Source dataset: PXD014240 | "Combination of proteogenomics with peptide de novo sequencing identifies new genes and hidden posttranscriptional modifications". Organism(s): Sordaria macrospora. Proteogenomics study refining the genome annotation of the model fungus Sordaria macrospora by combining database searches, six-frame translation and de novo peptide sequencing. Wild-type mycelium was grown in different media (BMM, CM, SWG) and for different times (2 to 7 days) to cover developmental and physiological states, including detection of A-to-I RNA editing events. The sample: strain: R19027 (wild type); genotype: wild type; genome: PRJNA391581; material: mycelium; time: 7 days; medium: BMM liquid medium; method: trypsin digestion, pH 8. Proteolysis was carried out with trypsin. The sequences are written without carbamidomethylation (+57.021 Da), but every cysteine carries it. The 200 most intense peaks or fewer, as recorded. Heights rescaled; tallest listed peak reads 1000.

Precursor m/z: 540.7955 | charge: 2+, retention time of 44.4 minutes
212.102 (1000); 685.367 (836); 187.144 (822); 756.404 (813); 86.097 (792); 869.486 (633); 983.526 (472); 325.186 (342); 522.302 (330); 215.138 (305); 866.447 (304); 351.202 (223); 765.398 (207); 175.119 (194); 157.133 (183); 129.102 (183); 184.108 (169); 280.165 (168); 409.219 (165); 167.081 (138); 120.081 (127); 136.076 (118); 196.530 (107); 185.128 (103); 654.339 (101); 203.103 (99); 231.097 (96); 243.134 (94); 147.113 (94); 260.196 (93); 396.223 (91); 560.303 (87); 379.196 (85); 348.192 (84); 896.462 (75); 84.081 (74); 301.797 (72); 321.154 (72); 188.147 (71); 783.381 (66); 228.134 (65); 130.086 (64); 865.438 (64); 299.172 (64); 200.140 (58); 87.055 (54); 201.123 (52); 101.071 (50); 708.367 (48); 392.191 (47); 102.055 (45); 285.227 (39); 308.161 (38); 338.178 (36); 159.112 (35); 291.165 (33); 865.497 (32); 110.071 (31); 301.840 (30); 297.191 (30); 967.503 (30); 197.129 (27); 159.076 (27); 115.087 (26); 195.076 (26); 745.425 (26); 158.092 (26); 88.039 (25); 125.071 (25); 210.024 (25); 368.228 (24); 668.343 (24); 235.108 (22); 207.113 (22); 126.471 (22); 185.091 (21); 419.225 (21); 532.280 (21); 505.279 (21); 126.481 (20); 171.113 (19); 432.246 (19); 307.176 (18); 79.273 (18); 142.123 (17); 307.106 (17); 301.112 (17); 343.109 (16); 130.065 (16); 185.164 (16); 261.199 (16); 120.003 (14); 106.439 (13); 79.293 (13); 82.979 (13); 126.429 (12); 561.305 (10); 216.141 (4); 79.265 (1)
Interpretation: PNLAYIAYR
How sure: near certain, 99%
Lower-ranked matches: none
Theoretical neutral mass: 1079.5764 Da; Share of listed intensity explained: 60%; Bond coverage: 8 of 8; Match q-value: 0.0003; Species: Sordaria macrospora; Neutral mass: 1079.576 Da; Termini: one end was not made by the enzyme
What each peak is: 86.10 imm(L/I), 87.06 imm(N), 136.08 imm(Y), 157.13 internal LA-28, 158.09 y1-17, 175.12 y1, 184.11 a2, 185.13 internal LA, 195.08 b2-17, 200.14 internal NL-28, 207.11 internal AY-28, 212.10 b2, 228.13 internal NL, 235.11 internal AY, 297.19 a3, 299.17 internal NLA, 307.18 b3-18, 308.16 b3-17, 321.15 y2-17, 325.19 b3, 338.18 y2, 348.19 internal LAY, 368.23 a4, 379.20 b4-17, 392.19 y3-17, 396.22 b4, 409.22 y3, 419.23 internal AYIA, 505.28 y4-17, 522.30 y4, 532.28 parent-17^2, 668.34 y5-17, 685.37 y5, 756.40 y6, 869.49 y7, 983.53 y8